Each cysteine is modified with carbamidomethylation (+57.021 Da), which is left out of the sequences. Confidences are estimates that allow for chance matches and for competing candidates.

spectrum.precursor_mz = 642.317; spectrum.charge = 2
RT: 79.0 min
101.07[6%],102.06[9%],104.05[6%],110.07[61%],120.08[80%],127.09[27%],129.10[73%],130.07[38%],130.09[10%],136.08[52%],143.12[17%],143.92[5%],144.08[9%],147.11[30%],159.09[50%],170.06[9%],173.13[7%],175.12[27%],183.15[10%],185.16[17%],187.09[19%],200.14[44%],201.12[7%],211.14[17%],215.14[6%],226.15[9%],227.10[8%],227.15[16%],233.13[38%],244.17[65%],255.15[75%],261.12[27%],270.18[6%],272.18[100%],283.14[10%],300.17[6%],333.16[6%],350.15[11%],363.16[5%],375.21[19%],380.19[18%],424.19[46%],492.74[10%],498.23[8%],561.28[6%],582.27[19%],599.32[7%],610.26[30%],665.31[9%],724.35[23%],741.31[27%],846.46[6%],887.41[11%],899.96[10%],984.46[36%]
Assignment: WLPYYWMPK (0.99)
Mods: none; Chemical formula: C67H86N12O12S; Calculated mass: 1282.6209 Da; Share of listed intensity explained: 47%; Bonds covered: 7 of 8; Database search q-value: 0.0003; Protein match: Asparagine synthetase [glutamine-hydrolyzing] (DPMN_014774, A0A9D4NBL2); Protein positions: 528-536; Species: Dreissena polymorpha; Order taken from the database: W1-L2
Peak assignments:
  104.05 M immonium
  129.10 y1-H2O+
  130.09 y1-NH3+
  136.08 Y immonium
  147.11 y1+
  159.09 W immonium
  226.15 y2-H2O+
  244.17 y2+
  272.18 a2+
  300.17 b2+
  375.21 y3+
  424.19 internal PYY
  492.74 y7++
  561.28 y4+
  610.26 internal PYYW
  724.35 y5+
  741.31 internal PYYWM
  887.41 y6+
  984.46 y7+

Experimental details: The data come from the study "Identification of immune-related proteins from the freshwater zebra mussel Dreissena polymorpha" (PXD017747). Sample origin: Dreissena polymorpha. The digestion used trypsin. The data come from Q Exactive HF.